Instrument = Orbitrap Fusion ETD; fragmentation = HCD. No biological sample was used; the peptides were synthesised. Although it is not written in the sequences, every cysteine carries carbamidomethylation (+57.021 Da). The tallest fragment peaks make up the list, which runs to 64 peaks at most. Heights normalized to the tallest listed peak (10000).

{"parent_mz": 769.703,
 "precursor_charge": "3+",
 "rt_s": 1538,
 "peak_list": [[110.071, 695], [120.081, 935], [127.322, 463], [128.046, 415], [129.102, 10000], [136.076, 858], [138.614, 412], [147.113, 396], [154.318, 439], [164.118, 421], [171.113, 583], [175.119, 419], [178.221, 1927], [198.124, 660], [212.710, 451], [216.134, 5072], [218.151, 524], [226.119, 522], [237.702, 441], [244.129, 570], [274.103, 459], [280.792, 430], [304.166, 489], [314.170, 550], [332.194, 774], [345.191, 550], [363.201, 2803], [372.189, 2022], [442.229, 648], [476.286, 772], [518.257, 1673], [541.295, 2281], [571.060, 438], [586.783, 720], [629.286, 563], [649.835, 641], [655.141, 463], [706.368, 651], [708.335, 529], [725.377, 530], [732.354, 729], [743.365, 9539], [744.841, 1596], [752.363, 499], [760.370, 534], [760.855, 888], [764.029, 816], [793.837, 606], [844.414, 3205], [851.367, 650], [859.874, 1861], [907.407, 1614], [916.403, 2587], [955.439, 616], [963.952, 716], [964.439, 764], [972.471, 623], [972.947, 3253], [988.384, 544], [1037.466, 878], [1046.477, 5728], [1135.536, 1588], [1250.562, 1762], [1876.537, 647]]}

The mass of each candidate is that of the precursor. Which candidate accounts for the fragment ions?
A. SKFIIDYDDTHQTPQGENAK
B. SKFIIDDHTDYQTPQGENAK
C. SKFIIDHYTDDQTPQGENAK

B

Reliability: confident
Assignments:
m/z 147.113: y1
m/z 218.151: y2
m/z 332.194: y3
m/z 518.257: y5
m/z 743.365: y7
m/z 372.189: y7²⁺
m/z 844.414: y8
m/z 972.471: y9
m/z 1135.536: y10
m/z 1250.562: y11
m/z 744.841: y13²⁺
m/z 859.874: y15²⁺
m/z 916.403: y16²⁺
m/z 972.947: y17²⁺
m/z 1046.477: y18²⁺
m/z 216.134: b2
m/z 363.201: b3
m/z 476.286: b4
m/z 586.783: b10²⁺
m/z 732.354: b12²⁺
m/z 129.102: y1-H2O
m/z 629.286: y6-NH3
m/z 955.439: y9-NH3
m/z 793.837: y14-NH3²⁺
m/z 851.367: y15-NH3²⁺
m/z 907.407: y16-H2O²⁺
m/z 963.952: y17-H2O²⁺
m/z 964.439: y17-NH3²⁺
m/z 1037.466: y18-H2O²⁺
m/z 198.124: b2-H2O
m/z 345.191: b3-H2O
m/z 764.029: p-NH3³⁺
m/z 226.119: int(PQ)
m/z 110.071: Imm-H
m/z 120.081: Imm-F
m/z 136.076: Imm-Y